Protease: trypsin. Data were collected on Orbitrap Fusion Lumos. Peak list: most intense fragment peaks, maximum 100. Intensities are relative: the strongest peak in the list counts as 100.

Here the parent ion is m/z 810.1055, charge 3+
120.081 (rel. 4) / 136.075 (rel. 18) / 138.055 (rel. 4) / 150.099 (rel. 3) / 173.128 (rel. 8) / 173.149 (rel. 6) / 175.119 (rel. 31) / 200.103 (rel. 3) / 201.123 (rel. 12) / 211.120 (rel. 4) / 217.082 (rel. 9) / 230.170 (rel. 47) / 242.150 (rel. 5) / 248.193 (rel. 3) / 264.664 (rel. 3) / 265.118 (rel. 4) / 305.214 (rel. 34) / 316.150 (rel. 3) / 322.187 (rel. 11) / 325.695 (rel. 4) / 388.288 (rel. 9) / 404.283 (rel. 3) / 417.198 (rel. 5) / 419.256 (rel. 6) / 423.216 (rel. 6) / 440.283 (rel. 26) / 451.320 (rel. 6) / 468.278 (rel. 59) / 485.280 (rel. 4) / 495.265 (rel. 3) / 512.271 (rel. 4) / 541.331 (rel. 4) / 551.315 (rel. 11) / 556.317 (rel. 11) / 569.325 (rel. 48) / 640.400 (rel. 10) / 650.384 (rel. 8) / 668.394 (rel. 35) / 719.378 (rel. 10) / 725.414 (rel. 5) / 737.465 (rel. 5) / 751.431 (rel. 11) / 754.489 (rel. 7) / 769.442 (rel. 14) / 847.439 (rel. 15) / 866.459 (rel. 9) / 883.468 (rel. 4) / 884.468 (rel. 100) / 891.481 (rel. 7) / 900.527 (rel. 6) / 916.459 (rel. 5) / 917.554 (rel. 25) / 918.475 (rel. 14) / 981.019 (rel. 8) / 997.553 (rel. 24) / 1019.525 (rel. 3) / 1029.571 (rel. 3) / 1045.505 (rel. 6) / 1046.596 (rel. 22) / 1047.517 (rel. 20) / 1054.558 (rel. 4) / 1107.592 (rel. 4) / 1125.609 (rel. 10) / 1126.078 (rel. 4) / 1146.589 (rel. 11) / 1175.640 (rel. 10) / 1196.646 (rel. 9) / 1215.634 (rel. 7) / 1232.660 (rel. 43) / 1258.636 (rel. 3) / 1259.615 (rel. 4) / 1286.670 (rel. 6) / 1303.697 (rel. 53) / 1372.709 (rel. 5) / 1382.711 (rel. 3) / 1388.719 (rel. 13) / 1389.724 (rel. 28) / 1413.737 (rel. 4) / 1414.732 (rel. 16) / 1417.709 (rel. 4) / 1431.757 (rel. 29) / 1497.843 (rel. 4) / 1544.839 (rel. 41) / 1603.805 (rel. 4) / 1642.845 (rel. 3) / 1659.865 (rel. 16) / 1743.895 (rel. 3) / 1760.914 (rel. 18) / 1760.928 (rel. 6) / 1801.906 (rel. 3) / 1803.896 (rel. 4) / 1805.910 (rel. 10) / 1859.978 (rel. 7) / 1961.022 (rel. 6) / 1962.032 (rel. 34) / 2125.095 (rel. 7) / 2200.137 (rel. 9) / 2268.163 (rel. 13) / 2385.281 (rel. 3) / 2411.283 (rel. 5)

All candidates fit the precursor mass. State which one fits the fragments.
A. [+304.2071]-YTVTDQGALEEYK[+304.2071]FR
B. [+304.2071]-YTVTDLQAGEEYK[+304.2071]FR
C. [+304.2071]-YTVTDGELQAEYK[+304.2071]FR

Answer B: [+304.2071]-YTVTDLQAGEEYK[+304.2071]FR. Matching the b and y ions to the spectrum gives 18 for A, 24 for B and 17 for C.

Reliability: 99%
Fragment annotation:
mz,ion
175.12,y1
322.19,y2
754.49,y3
917.55,y4
1046.60,y5
1175.64,y6
1232.66,y7
1303.70,y8
1431.76,y9
1544.84,y10
1659.87,y11
1760.91,y12
1859.98,y13
1961.02,y14
981.02,y14++
468.28,b1
569.33,b2
668.39,b3
769.44,b4
884.47,b5
997.55,b6
1125.61,b7
1196.65,b8
1382.71,b10
737.47,y3-NH3
900.53,y4-NH3
1029.57,y5-NH3
1215.63,y7-NH3
1286.67,y8-NH3
1413.74,y9-H2O
1414.73,y9-NH3
1642.85,y11-NH3
1743.90,y12-NH3
551.32,b2-H2O
650.38,b3-H2O
751.43,b4-H2O
866.46,b5-H2O
1107.59,b7-H2O
440.28,a1
541.33,a2
640.40,a3
173.13,TV-CO internal
200.10,QA internal
201.12,TV internal
217.08,TD internal
242.15,LQ internal
316.15,VTD internal
417.20,TVTD internal
725.41,EYK[+304.2071] internal
120.08,F immonium
136.08,Y immonium
305.21,tag ion